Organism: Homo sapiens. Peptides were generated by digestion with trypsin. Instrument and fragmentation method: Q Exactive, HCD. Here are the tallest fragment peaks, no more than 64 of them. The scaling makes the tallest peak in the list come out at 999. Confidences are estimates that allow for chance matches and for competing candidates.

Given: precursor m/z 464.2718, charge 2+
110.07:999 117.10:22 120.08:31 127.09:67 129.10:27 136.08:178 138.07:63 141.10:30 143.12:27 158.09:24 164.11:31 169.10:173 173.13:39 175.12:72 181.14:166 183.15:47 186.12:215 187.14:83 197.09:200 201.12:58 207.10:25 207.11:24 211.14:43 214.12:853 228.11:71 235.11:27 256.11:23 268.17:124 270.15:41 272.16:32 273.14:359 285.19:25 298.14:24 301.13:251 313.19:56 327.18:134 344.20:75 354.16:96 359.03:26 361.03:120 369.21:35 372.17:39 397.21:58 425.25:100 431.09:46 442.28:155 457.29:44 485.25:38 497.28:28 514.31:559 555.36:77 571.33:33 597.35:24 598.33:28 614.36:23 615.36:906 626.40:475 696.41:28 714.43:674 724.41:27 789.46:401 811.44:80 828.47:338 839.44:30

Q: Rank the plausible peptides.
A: VNVTGIYR(+6.02)
Estimated probability: 0.99

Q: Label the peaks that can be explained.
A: 181.14 y1 | 344.20 y2 | 457.29 y3 | 514.31 y4 | 615.36 y5 | 714.43 y6 | 828.47 y7 | 214.12 b2 | 313.19 b3 | 164.11 y1-NH3 | 327.18 y2-NH3 | 497.28 y4-NH3 | 597.35 y5-H2O | 598.33 y5-NH3 | 696.41 y6-H2O | 811.44 y7-NH3 | 197.09 b2-NH3 | 397.21 b4-NH3 | 186.12 a2 | 285.19 a3 | 173.13 int(VT-CO) | 201.12 int(VT) | 272.16 int(TGI) | 136.08 immonium Y

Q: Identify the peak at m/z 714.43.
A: Peak m/z 714.43 -> y6: the last 6 residues (VTGIYR), charge 1+.

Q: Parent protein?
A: DNA replication licensing factor MCM4 (MCM4, P33991), residues 388 to 395.